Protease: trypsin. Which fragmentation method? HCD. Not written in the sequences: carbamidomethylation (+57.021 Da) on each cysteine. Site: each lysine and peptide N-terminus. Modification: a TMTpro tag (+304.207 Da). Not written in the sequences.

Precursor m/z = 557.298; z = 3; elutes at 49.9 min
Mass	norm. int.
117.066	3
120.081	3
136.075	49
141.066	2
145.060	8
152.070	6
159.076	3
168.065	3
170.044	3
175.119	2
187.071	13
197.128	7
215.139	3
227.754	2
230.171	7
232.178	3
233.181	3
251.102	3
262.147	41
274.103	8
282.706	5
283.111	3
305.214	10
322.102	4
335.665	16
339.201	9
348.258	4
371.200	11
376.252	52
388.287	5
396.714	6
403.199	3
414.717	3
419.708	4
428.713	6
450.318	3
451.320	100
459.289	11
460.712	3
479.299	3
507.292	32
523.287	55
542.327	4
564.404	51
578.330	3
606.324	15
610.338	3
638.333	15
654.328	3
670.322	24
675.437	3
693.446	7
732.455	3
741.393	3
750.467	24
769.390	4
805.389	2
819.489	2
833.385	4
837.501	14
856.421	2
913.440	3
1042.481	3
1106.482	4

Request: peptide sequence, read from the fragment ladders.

Precursor record: m/z 557.298 | charge 3+ | neutral mass 1668.872 Da.

y ions, from the C-terminus, starting at water plus a proton (19.018):
y1 451.320: +432.302 = K(+304.21)
y2 564.404: +113.084 = L/I
y3 693.446: +129.042 = E
y4 750.467: +57.021 = G
y5 837.501: +87.034 = S
Remaining mass between the last y ion and MH+: 832.38 = a gap of unknown composition

b series from the N-terminal end, starting value H+ (1.007):
b1 376.252: +375.245 = A with the terminal +304.21
b2 523.287: +147.035 = M(+15.99)
b3 670.322: +147.035 = M(+15.99)
b4 833.385: +163.063 = Y
b ion 1106.482: +273.097 = a gap that could be C(+57.02) + L/I, or S + W
Remainder from the last b ion to MH+ minus water: 545.39 = a gap that could be K(+304.21) + L/I

matched_peptide = AM[Oxidation]M[Oxidation]YSGELK; calculated_mass = 1668.871 Da. The masses do not tell L from I, so that choice is not read from the ladders.

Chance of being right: 0.99
Assigned peaks: 451.32 y1, 564.40 y2, 282.71 y2++, 693.45 y3, 750.47 y4, 837.50 y5, 376.25 b1, 523.29 b2, 670.32 b3, 833.39 b4, 1106.48 b7, 675.44 y3-H2O, 732.46 y4-H2O, 819.49 y5-H2O, 459.29 b2-CH4SO, 606.32 b3-CH4SO, 769.39 b4-CH4SO, 856.42 b5-CH4SO, 913.44 b6-CH4SO, 1042.48 b7-CH4SO, 348.26 a1, 805.39 a4, 117.07 internal SG-CO, 145.06 internal SG, 159.08 internal GE-CO, 187.07 internal GE, 251.10 internal YS, 274.10 internal SGE, 136.08 imm(Y), 305.21 cleaved tag